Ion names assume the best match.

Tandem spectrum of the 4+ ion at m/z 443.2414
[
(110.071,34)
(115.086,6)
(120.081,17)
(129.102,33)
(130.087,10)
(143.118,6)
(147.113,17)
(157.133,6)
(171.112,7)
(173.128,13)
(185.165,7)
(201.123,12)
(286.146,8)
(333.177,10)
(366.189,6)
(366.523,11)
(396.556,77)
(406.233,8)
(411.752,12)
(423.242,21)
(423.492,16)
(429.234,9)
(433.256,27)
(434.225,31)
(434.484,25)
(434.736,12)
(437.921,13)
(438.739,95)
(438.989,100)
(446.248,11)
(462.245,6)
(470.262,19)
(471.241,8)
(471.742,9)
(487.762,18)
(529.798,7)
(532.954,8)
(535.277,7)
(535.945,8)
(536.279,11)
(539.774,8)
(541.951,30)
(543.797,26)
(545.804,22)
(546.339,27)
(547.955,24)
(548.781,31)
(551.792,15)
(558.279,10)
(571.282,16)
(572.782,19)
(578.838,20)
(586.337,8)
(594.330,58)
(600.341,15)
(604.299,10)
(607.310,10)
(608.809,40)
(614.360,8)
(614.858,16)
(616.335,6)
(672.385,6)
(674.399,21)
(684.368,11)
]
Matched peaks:
110.071,imm(H)
120.081,imm(F)
129.102,y1-H2O
130.087,y1-NH3
147.113,y1
286.146,y5++
333.177,y3
366.189,y9+++
406.233,b6++
433.256,b3
434.225,y4
438.739,prec-H2O++++
438.989,prec-NH3++++
446.248,b10+++
470.262,b7++
471.241,y8-H2O++
471.742,y8-NH3++
535.277,b8-NH3++
539.774,y9-H2O++
541.951,b13+++
543.797,b8++
546.339,b4
548.781,y9++
571.282,y5
600.341,b9++
604.299,y10-NH3++
674.399,b5
684.368,y6
Best candidate: RYLLQHQFIHTGEK
Match confidence: firm
Modifications: none | Chemical formula: C81H124N24O21 | Monoisotopic mass: 1768.9373 Da | Precursor mass error: -0.4 ppm | Bonds covered: 10 of 13

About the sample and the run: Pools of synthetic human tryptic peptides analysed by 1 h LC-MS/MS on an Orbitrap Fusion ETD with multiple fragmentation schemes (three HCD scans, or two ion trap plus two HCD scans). Sample details: run type: standard. Fragmented by HCD. Material: synthetic peptides.